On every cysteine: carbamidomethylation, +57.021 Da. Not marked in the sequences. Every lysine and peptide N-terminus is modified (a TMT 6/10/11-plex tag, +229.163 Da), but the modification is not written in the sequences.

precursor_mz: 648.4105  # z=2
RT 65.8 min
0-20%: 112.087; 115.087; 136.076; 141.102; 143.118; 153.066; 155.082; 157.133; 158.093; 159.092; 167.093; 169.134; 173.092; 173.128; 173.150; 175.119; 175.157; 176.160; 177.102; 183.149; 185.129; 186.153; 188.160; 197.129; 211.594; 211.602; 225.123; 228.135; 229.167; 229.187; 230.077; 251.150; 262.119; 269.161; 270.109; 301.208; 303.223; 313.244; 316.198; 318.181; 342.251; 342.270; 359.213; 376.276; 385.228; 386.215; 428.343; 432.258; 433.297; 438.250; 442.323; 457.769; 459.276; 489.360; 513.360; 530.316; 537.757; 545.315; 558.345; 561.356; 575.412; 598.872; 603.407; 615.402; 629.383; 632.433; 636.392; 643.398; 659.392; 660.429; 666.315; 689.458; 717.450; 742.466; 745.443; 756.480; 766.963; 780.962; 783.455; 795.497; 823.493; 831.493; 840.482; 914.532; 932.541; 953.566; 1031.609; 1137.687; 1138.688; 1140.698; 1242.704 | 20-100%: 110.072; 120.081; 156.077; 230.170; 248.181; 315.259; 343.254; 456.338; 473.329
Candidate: IIGFYPK, 0.99
Mods: only the fixed ones
Theoretical neutral mass: 1294.8055 Da
Precursor error: +0.7 ppm
Explained intensity: 49%
Cleavages seen: 6 of 6
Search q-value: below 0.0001
Protein match: SynR (synR, Q31KD0)
Residues the ladder does not order: none
Marked peaks:
| m/z | ion |
|---|---|
| 230.170 | intact tag |
| 343.254 | b1+ |
| 473.329 | y2+ |
| 456.338 | b2+ |
| 315.259 | a1+ |
| 120.081 | F immonium |
| 376.276 | y1+ |
| 660.429 | b4+ |
| 136.076 | Y immonium |
| 513.360 | b3+ |
| 823.493 | b5+ |
| 632.433 | a4+ |
| 953.566 | y6+ |
| 636.392 | y3+ |
| 840.482 | y5+ |
| 428.343 | a2+ |
| 795.497 | a5+ |
| 783.455 | y4+ |
| 318.181 | int IGF |

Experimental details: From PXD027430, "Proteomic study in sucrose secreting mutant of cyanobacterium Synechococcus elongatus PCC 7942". The biological material was derived from Synechococcus elongatus PCC 7942 = FACHB-805. Sample details: strain: PCC 7942. Enzymatic digestion was performed using trypsin. Spectra were acquired on Q Exactive HF.